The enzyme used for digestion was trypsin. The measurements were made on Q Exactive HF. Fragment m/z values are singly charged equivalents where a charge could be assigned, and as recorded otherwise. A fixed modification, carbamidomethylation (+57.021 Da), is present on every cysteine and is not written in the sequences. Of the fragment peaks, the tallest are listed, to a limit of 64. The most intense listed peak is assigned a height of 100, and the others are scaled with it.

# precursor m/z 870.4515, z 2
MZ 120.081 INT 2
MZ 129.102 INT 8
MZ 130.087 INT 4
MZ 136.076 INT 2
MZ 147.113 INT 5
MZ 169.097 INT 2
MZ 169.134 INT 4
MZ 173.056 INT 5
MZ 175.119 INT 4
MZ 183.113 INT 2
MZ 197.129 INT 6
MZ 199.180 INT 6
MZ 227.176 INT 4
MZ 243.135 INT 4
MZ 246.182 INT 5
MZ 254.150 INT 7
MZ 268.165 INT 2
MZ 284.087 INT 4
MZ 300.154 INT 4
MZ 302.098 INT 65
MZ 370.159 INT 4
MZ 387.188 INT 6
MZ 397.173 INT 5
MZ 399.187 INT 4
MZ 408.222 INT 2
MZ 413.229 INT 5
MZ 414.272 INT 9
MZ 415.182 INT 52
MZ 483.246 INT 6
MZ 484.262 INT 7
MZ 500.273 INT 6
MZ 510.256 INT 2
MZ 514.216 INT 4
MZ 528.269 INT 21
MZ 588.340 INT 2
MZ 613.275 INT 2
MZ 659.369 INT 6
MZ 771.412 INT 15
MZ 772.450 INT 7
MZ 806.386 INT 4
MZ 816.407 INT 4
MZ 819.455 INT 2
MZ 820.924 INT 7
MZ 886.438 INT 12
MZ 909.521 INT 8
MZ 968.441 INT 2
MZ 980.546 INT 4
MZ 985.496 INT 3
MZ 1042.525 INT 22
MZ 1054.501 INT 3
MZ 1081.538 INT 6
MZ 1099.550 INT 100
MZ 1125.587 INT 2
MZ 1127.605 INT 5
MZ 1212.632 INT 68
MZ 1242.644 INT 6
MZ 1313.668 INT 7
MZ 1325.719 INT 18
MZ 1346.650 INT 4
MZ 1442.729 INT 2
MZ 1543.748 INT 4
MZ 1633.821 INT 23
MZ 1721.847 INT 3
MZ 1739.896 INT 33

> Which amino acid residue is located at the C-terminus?
Lysine (K)

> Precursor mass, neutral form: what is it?
1738.888 Da, found by subtracting 1.00728 from the m/z and multiplying the difference by 2.

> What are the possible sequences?
- VPTEADFAHLASSPAVK (confident)

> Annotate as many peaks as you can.
p: 1739.896
y4: 414.272
y1-H2O: 129.102
y9: 909.521
y8: 772.450
y16++: 820.924
y13: 1313.668
y7: 659.369
b10: 1081.538
b2: 197.129
y12: 1242.644
y2: 246.182
y1: 147.113
y11: 1127.605
y15: 1543.748
a2: 169.134
y10: 980.546
y1-NH3: 130.087
y14: 1442.729
immonium F: 120.081
b6: 613.275
y6: 588.340
b9: 968.441
Probably mixed in: DGEIIIGGVDSTVAHTR/2 at m/z 870.45, with b2 173.056, y1 175.119, b3 302.098, b4 415.182, y4 484.262, b5 528.269, y7 771.412, y8 886.438, y10 1042.525, y11 1099.550, y12 1212.632, y13 1325.719